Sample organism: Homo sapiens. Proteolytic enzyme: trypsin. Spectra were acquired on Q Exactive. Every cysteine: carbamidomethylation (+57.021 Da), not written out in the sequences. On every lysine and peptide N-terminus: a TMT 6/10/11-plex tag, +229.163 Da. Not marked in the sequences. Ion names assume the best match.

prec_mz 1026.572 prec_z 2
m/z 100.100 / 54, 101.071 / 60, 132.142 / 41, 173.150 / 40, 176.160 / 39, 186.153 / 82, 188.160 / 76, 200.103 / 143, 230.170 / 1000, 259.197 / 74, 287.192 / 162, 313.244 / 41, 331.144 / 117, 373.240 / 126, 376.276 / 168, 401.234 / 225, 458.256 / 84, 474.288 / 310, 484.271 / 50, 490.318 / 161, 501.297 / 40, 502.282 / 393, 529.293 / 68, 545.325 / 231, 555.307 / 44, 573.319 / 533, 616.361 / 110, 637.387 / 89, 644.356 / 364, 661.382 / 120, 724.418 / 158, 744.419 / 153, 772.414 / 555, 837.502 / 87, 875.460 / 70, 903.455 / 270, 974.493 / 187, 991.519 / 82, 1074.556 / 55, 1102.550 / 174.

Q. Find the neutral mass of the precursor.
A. Result 2051.129 Da; calc: (m/z − 1.00728) × 2.

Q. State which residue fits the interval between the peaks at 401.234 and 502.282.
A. The gap equals 101.048 and corresponds to threonine (T), which has a residue mass of 101.048.

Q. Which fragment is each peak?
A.
mz,ion
101.071,immonium Q
200.103,internal-AQ
230.170,cleaved tag
259.197,a1+
287.192,b1+
331.144,internal-AQM
373.240,a2+
376.276,y1+
401.234,b2+
474.288,a3+
484.271,b3-H2O+
490.318,y2+
502.282,b3+
545.325,a4+
555.307,b4-H2O+
573.319,b4+
616.361,a5+
637.387,y3+
644.356,b5+
724.418,y4+
744.419,a6+
772.414,b6+
837.502,y5+
875.460,a7+
903.455,b7+
974.493,b8+
1074.556,a9+
1102.550,b9+

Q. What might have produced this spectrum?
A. GNTAAQMAQILSFNK, confident

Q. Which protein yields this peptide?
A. Serpin B6 (SERPINB6, P35237), residues 47 to 61.